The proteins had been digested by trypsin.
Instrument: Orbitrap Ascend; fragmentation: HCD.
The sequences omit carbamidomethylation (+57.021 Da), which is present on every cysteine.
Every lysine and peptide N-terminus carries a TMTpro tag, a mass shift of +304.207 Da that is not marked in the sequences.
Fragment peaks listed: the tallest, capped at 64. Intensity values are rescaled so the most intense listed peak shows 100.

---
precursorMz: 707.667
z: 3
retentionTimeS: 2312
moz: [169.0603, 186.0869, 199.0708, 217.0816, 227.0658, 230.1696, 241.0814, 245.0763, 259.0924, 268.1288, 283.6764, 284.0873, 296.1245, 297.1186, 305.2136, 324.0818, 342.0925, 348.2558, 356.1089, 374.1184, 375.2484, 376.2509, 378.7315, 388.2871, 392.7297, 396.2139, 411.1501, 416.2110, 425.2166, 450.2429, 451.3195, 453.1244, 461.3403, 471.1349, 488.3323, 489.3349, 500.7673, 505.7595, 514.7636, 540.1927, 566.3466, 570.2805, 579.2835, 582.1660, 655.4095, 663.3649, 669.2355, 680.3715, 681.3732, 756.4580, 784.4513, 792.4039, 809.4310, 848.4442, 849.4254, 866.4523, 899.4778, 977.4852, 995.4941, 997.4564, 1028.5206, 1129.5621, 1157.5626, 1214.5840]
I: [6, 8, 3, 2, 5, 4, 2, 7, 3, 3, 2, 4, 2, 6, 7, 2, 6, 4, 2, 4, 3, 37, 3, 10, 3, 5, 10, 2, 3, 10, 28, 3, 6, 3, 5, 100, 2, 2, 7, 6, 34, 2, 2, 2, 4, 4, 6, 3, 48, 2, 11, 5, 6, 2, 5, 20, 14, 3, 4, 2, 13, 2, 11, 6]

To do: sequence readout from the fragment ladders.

The precursor m/z of 707.667 at charge 3+ translates to a neutral mass of 2119.979 Da.

y series (read from the C-terminus; start 19.018, water plus a proton):
y1 451.3195: +432.3017 = K(+304.21)
y2 566.3466: +115.0271 = D
y3 681.3732: +115.0266 = D
y4 809.4310: +128.0578 = Q
y5 866.4523: +57.0213 = G
y6 995.4941: +129.0418 = E
From the last y ion to the intact peptide (MH+): 1125.49 = residues not identified by this step

In the b series, reading runs from the N-terminus and begins at a proton (1.007):
b1 376.2509: +375.2436 = A with the terminal +304.21
b2 489.3349: +113.0840 = L/I
b(n) 997.4564: +508.1215 = residues not identified by this step

The complement of y 995.4941 lies 129.04 from b 997.4564: E

So far the sequence reads AL(508.1215 Da)EEGQDDK, with masses in place of the unread parts. Each L may be isoleucine.

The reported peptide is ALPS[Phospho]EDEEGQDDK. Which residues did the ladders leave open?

508.1215: PS[Phospho]ED, 508.121 by calculation
Its calculated mass is 2119.981 Da, and the precursor gives 2119.979.

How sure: very high, 99%
Fragment ions:
y1 +K 451.3195
y2 +D 566.3466
y2++ 283.6764
y3 +D 681.3732
y4 +Q 809.4310
y5 +G 866.4523
y6 +E 995.4941
b1 +A 376.2509
b2 +L 489.3349
b6 997.4564
y3-H2O 663.3649
y4-NH3 792.4039
y4-H2O++ 396.2139
y5-H2O 848.4442
y5-NH3 849.4254
y5-NH3++ 425.2166
y6-H2O 977.4852
b4-H3PO4 655.4095
b5-H3PO4 784.4513
b6-H3PO4 899.4778
b7-H3PO4 1028.5206
b8-H3PO4 1157.5626
b9-H3PO4 1214.5840
a1 348.2558
a2 461.3403
internal GQ 186.0869
internal ED-CO 217.0816
internal ED-H2O 227.0658
internal EE-H2O 241.0814
internal ED 245.0763
internal EE 259.0924
internal EDE-H2O 356.1089
internal EDE 374.1184
intact tag 305.2136